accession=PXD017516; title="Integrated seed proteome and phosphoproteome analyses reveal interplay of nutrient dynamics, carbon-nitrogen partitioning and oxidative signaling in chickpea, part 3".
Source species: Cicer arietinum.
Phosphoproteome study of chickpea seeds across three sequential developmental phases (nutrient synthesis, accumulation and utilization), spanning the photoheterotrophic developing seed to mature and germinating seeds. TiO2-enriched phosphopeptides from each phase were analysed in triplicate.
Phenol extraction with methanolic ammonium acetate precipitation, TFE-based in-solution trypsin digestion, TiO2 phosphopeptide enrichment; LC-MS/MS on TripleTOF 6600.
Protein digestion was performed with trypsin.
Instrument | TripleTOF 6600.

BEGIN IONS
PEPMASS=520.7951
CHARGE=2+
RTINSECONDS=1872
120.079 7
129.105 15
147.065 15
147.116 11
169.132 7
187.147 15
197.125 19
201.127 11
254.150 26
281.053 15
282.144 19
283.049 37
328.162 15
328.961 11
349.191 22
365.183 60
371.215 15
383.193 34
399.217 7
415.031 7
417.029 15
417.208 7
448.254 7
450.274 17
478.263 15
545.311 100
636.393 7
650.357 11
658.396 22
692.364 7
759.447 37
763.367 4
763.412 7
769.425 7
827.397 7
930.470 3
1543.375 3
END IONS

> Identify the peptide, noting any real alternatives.
(-17.03)-QAVTIPVMAK (prob. 0.99)

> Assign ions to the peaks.
349.191 -> y3 +MAK | 448.254 -> y4 +V | 545.311 -> y5 +P | 658.396 -> y6 +I | 759.447 -> y7 +T | 282.144 -> b3 +(-17.03)-QAV | 383.193 -> b4 +T | 371.215 -> y7-H2O++ | 365.183 -> b4-H2O | 478.263 -> b5-H2O | 254.150 -> a3

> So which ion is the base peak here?
The m/z 545.311 peak is y5, meaning the last 5 residues (PVMAK), charge 1+.